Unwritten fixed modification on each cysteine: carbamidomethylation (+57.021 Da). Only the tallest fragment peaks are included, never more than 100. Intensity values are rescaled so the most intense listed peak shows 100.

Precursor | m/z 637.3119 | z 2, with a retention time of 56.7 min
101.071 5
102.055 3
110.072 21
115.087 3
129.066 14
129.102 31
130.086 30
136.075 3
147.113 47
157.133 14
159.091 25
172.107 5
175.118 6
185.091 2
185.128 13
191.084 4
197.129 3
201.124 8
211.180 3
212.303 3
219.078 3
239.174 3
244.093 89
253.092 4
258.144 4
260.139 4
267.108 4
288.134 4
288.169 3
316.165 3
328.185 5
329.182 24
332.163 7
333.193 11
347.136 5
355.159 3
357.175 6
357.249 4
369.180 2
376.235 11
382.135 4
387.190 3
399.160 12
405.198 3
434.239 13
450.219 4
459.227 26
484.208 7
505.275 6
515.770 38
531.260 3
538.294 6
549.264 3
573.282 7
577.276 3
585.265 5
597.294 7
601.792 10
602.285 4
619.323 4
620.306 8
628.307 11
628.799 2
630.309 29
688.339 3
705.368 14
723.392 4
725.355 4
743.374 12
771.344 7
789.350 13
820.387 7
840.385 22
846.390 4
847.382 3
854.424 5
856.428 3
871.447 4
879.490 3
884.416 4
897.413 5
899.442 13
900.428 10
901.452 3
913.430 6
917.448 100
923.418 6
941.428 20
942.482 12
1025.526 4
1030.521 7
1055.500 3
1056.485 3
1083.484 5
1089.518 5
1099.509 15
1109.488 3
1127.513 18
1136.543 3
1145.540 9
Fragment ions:
917.448	y7
244.093	b3
147.113	y1
515.770	y8^2
129.102	y1-H2O
130.086	y1-NH3
459.227	y7^2
159.091	imm W
329.182	a4
840.385	b8
941.428	b9
1127.513	b10
1099.509	a10
705.368	y5
129.066	b2
434.239	y3
899.442	y7-H2O
333.193	y2
628.307	precursor-H2O^2
601.792	y10^2
900.428	y7-NH3
1145.540	y9
771.344	internal-PDRDTW
1030.521	y8
820.387	y6
573.282	y9^2
913.430	a9
923.418	b9-H2O
357.175	b4
101.071	a2
585.265	internal-PDRDT
450.219	y7-H2O^2
288.134	internal-TW
725.355	b7
260.139	internal-TW-CO
1109.488	b10-H2O
531.260	y4-H2O
316.165	y2-NH3
549.264	y4
688.339	y5-NH3
628.799	precursor-NH3^2
Proposed peptide: AGDLPDRDTWK - confident, 99%
Modifications: none | Elemental formula: C55H84N16O19 | Intensity explained: 67% | Backbone bonds with an ion: 10 of 10 | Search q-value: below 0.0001 | Order not fixed by the main ion series: none

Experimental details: The sample is from Mus musculus. Experimental condition: genotype: wild type; material: forebrain; extract: integral membrane fraction (carbonate-extracted); time: adult. The peptides come from proteins digested with trypsin.